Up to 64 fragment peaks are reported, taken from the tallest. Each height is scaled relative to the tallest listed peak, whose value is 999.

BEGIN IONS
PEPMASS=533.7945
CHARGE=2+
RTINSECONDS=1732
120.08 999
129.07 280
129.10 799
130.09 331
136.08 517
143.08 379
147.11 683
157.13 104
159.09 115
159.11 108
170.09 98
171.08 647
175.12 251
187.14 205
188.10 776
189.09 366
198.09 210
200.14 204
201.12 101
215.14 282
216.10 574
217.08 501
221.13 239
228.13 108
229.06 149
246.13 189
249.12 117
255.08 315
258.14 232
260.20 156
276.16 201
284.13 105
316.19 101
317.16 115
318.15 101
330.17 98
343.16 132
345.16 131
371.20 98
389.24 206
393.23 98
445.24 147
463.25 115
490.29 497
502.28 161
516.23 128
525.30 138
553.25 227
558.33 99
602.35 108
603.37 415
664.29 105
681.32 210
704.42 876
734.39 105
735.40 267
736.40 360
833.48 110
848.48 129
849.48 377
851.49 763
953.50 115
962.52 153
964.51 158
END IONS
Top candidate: NTFTITLEK (confidence 99%)
Formula: C48H79N11O16
Theoretical neutral mass: 1065.5706 Da
Precursor mass error: +3.6 ppm
Share of listed intensity explained: 52%
Observed mass: 1065.574 Da
Fragment matches:
- 120.08: Imm-F
- 704.42: y6
- 129.10: y1-18
- 188.10: a2
- 851.49: y7
- 147.11: y1
- 216.10: b2
- 490.29: y4
- 603.37: y5
- 130.09: y1-17
- 215.14: int(TI)
- 221.13: int(TF-28)
- 258.14: y2-18
- 198.09: b2-18
- 389.24: y3
- 187.14: int(TI-28)
- 276.16: y2
- 345.16: b3-18
- 249.12: int(TF)
- 463.25: int(TFTI)
- 833.48: y7-18
- 316.19: int(TIT)

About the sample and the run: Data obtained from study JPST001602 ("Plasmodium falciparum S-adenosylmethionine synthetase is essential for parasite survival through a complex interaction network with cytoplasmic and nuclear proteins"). Recorded for this sample: organism: Plasmodium falciparum; strain: NF54; extract: streptavidin pull-down of biotinylated proteins; method: nanoLC-MS/MS Orbitrap Exploris 480 DDA positive mode. Protease for the digest: trypsin. Fragmentation used: HCD.